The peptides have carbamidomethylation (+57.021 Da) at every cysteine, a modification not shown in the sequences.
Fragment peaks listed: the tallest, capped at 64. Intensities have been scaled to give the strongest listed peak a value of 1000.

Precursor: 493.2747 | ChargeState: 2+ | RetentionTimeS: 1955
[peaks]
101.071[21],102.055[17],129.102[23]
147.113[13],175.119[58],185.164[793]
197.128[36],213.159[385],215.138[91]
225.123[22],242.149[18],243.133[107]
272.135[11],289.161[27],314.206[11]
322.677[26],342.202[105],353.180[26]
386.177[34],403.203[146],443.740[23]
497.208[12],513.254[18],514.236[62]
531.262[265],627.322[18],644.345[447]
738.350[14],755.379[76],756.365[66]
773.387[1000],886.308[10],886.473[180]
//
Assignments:
m/z 175.119: y1 +R
m/z 289.161: y2 +N
m/z 403.203: y3 +N
m/z 531.262: y4 +Q
m/z 644.345: y5 +L
m/z 322.677: y5++
m/z 773.387: y6 +E
m/z 886.473: y7 +L
m/z 443.740: y7++
m/z 213.159: b2 +VL
m/z 342.202: b3 +E
m/z 272.135: y2-NH3
m/z 386.177: y3-NH3
m/z 513.254: y4-H2O
m/z 514.236: y4-NH3
m/z 627.322: y5-NH3
m/z 755.379: y6-H2O
m/z 756.365: y6-NH3
m/z 185.164: a2
m/z 314.206: a3
m/z 215.138: int LE-CO
m/z 225.123: int LE-H2O
m/z 242.149: int LQ
m/z 243.133: int LE
m/z 101.071: imm Q
m/z 102.055: imm E
Potential peptides:
* VLELQNNR | almost certain
PTMs: none
Elemental formula: C41H72N14O14
Error: -0.4 ppm

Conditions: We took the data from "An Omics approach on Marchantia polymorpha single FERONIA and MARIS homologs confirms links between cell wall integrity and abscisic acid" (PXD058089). Origin (species): Marchantia polymorpha. Recorded for this sample: run type: fraction series; material: thallus with rhizoids; pooled conditions: Tak-1, Tak-2, Mpfer-1, Mpmri-1; extract: strong cation exchange fractionation; fraction: SCX fraction 7. Cleavage enzyme: trypsin. Spectra were recorded on Q Exactive Plus using HCD fragmentation.